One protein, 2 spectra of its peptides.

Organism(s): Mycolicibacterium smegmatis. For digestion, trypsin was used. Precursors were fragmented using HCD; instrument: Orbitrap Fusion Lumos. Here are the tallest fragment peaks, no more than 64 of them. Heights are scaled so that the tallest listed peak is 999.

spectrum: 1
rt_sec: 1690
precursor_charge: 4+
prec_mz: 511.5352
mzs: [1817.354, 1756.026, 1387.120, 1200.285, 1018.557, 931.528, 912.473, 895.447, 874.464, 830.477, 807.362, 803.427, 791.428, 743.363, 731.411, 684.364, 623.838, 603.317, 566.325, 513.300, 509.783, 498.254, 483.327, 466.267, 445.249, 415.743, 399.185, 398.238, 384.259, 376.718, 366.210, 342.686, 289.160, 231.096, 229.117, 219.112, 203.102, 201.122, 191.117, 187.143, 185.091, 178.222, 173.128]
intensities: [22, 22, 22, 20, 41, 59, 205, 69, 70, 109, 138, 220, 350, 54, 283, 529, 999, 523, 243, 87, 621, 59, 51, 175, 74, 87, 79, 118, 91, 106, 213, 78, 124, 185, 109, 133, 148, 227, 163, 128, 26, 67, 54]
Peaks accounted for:
int LS-CO: 173.128
int LS: 201.122
int ID: 229.117
y3: 289.160
b7^2: 342.686
y8^2: 366.210
b4: 384.259
y9^2: 415.743
y5: 445.249
y10^2: 466.267
y11^2: 509.783
b5: 513.300
y12^2: 566.325
y7: 603.317
y13^2: 623.838
b7: 684.364
y8: 731.411
b16-NH3^2: 791.428
y9: 830.477
b9-NH3: 895.447
b9: 912.473
y10: 931.528
y11: 1018.557
Top candidate: KLAAENGIDLSTVKGTGVGGR (99%)

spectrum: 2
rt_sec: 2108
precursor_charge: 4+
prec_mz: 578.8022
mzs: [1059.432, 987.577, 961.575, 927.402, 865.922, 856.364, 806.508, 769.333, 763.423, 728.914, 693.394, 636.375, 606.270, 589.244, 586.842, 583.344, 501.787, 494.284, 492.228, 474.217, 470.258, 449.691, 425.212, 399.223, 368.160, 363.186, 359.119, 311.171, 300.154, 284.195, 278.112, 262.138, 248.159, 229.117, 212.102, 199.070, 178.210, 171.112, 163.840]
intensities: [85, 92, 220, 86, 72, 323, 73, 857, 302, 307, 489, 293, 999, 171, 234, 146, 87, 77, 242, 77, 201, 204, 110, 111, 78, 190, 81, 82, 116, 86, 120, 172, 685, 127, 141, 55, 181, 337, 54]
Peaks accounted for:
b2: 171.112
int PN: 212.102
int ID: 229.117
y2: 248.159
int YN: 278.112
b3: 284.195
int IDA: 300.154
int PNV: 311.171
int NED: 359.119
y3: 363.186
b4: 399.223
int PNVN: 425.212
b5: 470.258
y4-H2O: 474.217
y4: 492.228
b6: 583.344
b11^2: 586.842
y5-NH3: 589.244
y5: 606.270
b12^2: 636.375
b13^2: 693.394
b14^2: 728.914
b15-H2O^2: 763.423
y6: 769.333
b8-H2O: 806.508
y7: 856.364
y8: 927.402
b9: 961.575
Top candidate: AVIDALKIHPNVNASYNEDTK (99%)

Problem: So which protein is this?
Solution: Dihydrolipoamide acetyltransferase component of pyruvate dehydrogenase complex (sucB, I7GD73).

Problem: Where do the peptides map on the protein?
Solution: KLAAENGIDLSTVKGTGVGGR (280-300), AVIDALKIHPNVNASYNEDTK (413-433).

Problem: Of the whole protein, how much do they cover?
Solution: That is 42 of 585 residues, so 7%.